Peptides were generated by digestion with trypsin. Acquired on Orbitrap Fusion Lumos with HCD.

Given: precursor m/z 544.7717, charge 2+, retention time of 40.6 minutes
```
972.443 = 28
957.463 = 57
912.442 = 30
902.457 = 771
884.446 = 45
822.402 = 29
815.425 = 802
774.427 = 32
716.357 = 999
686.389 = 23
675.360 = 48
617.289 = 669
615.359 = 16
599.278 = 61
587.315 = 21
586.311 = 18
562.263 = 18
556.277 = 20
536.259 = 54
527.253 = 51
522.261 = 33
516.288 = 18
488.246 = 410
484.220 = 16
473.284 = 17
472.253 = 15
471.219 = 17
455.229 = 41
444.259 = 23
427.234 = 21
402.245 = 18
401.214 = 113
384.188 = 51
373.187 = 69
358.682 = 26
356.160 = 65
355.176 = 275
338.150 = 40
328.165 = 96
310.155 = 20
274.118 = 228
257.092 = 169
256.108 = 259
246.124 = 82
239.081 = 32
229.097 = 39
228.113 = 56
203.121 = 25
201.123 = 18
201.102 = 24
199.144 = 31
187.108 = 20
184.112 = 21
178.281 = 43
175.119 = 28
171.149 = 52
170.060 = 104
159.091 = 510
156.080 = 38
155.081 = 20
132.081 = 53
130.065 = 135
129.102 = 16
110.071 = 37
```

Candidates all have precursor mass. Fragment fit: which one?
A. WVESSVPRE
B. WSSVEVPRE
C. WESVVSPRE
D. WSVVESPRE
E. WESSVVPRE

Choose D, WSVVESPRE. Series b and y, matched ions: 3 for A, 4 for B, 5 for C, 10 for D and 3 for E.

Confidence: near certain
Ions assigned: 159.091: imm W; 171.149: internal VV-CO; 187.108: internal SV; 199.144: internal VV; 246.124: a2; 256.108: b2-H2O; 274.118: b2; 355.176: b3-H2O; 358.682: y6^2; 373.187: b3; 384.188: y3-NH3; 401.214: y3; 444.259: a4; 471.219: y4-NH3; 472.253: b4; 488.246: y4; 536.259: precursor-NH3^2; 599.278: y5-H2O; 617.289: y5; 716.357: y6; 815.425: y7; 884.446: y8-H2O; 902.457: y8